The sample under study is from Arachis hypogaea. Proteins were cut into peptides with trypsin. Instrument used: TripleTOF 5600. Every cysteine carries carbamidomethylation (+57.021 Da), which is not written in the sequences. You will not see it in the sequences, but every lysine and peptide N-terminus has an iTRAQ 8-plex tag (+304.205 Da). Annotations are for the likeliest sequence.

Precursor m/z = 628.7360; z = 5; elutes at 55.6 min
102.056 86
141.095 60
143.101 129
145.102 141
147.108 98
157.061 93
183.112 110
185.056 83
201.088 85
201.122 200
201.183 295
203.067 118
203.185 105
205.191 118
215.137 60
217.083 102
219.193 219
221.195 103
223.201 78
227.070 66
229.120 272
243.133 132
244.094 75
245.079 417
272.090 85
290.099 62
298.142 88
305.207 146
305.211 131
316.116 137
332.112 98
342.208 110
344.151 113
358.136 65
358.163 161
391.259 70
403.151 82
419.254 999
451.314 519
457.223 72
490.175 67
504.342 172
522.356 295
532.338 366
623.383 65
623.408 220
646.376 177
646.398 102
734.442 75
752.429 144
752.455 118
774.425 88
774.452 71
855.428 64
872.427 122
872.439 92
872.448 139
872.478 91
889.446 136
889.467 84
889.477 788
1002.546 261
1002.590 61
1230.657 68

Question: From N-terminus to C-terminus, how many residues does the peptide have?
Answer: A total of 23 residues.

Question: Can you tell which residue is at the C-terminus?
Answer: Lysine (K)

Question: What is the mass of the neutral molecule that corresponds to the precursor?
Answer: First m/z − 1.00728, then × 5: 3138.644 Da.

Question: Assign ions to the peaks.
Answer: 419.254: b1, 451.314: y1, 532.338: b2, 522.356: y2, 1002.546: b6, 623.408: y3, 646.376: b3, 504.342: a2, 358.163: internal LDE, 316.116: internal DEA, 305.211: intact tag, 752.455: y4, 872.439: b5-NH3, 102.056: imm. E, 889.467: b5, 734.442: y4-H2O, 774.452: b4, 391.259: a1, 1230.657: b8, 358.136: internal NQD, 290.099: internal SSD

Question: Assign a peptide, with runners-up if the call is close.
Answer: NLNQDILDEVIEVSSDEAVETAK (confident, 99%)

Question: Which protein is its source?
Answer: Cysteine synthase (Ahy_A03g011429, A0A445DQT8), residues 320 to 342; the same sequence is also encoded elsewhere (other genes: 1).